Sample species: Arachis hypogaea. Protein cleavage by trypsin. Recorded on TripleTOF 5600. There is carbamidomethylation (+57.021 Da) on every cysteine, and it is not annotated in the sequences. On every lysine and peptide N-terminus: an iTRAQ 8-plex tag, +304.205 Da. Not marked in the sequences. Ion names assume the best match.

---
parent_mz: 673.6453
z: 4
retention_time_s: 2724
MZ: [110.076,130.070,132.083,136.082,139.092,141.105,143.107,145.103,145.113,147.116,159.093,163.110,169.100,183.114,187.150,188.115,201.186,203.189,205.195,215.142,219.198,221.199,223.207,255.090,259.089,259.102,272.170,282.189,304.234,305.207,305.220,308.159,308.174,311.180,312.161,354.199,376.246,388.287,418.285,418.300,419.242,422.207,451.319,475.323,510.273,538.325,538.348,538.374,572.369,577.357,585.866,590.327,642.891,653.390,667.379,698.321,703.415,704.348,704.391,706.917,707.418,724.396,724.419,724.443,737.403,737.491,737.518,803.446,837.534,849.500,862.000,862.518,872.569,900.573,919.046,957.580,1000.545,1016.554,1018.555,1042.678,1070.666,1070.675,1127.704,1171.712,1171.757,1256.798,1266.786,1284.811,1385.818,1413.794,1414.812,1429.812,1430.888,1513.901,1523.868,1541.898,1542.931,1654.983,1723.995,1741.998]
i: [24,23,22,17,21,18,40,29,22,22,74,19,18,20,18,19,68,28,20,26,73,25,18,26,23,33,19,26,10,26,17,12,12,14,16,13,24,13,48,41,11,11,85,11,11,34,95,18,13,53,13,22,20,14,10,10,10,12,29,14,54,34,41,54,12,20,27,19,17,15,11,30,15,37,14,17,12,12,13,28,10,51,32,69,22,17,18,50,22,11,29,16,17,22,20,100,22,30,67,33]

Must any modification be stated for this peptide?
No, there is none to report.

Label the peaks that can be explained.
[(451.319, "y1"), (538.348, "y2"), (724.419, "y3"), (704.391, "y9^2+"), (737.518, "b1"), (900.573, "b2"), (957.580, "b3"), (1070.675, "b4"), (1171.712, "b5"), (1284.811, "b6"), (707.418, "b7^2+"), (1541.898, "b8"), (1654.983, "b9"), (1741.998, "b10"), (354.199, "y3-NH3^2+"), (577.357, "b5-H2O^2+"), (1266.786, "b6-H2O"), (1523.868, "b8-H2O"), (1723.995, "b10-H2O"), (862.518, "b10-H2O^2+"), (919.046, "b11-H2O^2+"), (872.569, "a2"), (1042.678, "a4"), (1513.901, "a8"), (159.093, "immonium W")]

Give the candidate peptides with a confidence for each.
KYGLTLEQLSLLWSK
Estimated probability: 0.99